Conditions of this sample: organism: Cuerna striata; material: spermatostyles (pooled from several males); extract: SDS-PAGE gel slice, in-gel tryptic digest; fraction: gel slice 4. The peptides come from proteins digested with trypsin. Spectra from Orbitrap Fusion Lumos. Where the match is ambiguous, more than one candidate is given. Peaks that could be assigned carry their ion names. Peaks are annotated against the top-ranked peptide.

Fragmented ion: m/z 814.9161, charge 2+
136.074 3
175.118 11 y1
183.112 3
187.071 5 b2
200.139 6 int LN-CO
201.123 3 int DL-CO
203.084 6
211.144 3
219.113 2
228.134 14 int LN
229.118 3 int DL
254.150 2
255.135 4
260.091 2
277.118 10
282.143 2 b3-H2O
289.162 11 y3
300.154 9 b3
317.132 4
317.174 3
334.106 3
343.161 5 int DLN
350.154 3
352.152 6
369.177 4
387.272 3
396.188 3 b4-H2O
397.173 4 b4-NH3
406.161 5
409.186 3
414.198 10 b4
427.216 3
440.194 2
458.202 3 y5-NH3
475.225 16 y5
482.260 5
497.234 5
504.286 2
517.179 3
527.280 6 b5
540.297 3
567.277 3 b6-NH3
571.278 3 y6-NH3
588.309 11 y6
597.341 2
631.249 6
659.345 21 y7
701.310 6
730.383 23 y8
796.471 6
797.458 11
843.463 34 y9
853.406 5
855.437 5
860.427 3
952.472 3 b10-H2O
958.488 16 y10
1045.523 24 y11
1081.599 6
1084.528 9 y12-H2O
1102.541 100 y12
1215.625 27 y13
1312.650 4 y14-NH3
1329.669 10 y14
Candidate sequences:
1. ADLNLGSDLAALGEGGR (very high)
Formula: C67H113N21O26
Matched intensity: 73%
Cleavages seen: 13 of 16
Source protein: Enoyl reductase (ER) domain-containing protein (g.39783, A0A1B6EYR4)
Residues whose order the peaks leave open: A1-D2, G13-E14